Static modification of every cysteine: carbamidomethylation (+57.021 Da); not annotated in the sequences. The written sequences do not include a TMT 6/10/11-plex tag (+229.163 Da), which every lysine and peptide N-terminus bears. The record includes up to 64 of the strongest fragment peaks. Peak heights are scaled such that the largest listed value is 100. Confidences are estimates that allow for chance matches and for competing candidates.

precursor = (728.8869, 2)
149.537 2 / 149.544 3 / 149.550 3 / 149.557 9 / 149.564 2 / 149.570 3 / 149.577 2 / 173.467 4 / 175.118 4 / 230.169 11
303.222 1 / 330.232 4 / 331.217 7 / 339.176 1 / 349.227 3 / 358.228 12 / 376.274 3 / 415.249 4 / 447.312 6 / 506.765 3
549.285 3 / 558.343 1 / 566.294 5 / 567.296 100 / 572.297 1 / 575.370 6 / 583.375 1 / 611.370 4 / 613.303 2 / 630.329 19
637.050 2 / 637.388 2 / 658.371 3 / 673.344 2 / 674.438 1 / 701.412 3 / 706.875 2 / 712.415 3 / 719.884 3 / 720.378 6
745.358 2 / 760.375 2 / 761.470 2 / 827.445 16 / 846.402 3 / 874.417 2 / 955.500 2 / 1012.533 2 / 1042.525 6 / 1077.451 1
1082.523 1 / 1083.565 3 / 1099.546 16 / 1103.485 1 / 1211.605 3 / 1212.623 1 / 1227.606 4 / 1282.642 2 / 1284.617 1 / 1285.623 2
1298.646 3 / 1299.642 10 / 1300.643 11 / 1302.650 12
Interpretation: QGPVTDQGAQAR (almost certain)
Formula: C57[13C]4H102N19[15N]O21
Mass error: -2.8 ppm
Matched intensity: 35%
Bond coverage: 10 of 11
Taxon: Chaetomium thermophilum
Measured neutral mass: 1455.759 Da
Order not shown by the fragments: P3-V4
Ions assigned: {"y6+": 630.33, "y11+": 1099.55, "b6+": 827.45, "b1+": 358.23, "cleaved tag": 230.17, "prec-NH3++": 720.38, "y10+": 1042.53, "a1+": 330.23, "y1+": 175.12, "b4+": 611.37, "b2+": 415.25, "b9+": 1083.57, "prec-H2O++": 719.88, "b10+": 1211.61, "b5+": 712.42, "y8+": 846.40, "b8+": 1012.53, "b11+": 1282.64, "b7+": 955.50, "y6-NH3+": 613.30, "y7+": 745.36, "a4+": 583.38, "y11-NH3+": 1082.52}

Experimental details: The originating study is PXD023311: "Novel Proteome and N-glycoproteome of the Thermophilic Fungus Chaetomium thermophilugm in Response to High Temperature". Taxonomy: Thermochaetoides thermophila. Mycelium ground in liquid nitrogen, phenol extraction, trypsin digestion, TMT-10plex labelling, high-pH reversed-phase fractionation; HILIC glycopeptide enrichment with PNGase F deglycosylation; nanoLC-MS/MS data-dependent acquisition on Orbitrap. Sample details: strain: CGMCC 3.17990; material: mycelium; medium: CCM medium; time: 3 days growth; temperature: 30, 50 and 55 °C mixed in one TMT set; fraction: 10. The digestion used trypsin. Fragmentation by HCD; spectra measured on Q Exactive Plus.